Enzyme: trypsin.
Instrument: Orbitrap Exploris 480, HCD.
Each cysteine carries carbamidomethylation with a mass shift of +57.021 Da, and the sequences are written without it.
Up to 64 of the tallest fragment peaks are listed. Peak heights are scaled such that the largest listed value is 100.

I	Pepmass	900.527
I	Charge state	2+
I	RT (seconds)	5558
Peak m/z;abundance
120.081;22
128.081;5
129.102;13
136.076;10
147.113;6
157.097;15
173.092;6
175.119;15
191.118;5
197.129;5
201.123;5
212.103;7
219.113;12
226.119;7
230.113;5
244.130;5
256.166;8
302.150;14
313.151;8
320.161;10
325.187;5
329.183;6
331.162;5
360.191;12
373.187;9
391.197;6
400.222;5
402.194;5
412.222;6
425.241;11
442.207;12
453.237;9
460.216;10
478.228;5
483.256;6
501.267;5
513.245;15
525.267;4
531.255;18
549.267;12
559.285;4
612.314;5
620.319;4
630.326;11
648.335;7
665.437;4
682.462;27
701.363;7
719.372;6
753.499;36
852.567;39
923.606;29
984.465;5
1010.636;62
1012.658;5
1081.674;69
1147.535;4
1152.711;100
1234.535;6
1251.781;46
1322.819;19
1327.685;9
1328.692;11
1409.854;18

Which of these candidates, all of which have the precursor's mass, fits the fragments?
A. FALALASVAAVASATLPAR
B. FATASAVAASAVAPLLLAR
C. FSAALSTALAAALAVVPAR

B = FATASAVAASAVAPLLLAR. Totals of matched b and y ions: 2 for A, 18 for B and 1 for C.

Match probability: 99%
Annotation: 120.081 [imm F] | 173.092 [internal AT] | 175.119 [y1] | 191.118 [a2] | 212.103 [internal ASA-H2O] | 219.113 [b2] | 226.119 [internal ATA-H2O] | 230.113 [internal ASA] | 244.130 [internal ATA] | 302.150 [b3-H2O] | 320.161 [b3] | 329.183 [internal ASAV] | 331.162 [internal ATAS] | 373.187 [b4-H2O] | 391.197 [b4] | 460.216 [b5-H2O] | 478.228 [b5] | 531.255 [b6-H2O] | 549.267 [b6] | 630.326 [b7-H2O] | 648.335 [b7] | 665.437 [y6-NH3] | 682.462 [y6] | 701.363 [b8-H2O] | 719.372 [b8] | 753.499 [y7] | 852.567 [y8] | 923.606 [y9] | 1010.636 [y10] | 1081.674 [y11] | 1152.711 [y12] | 1251.781 [y13] | 1322.819 [y14] | 1409.854 [y15]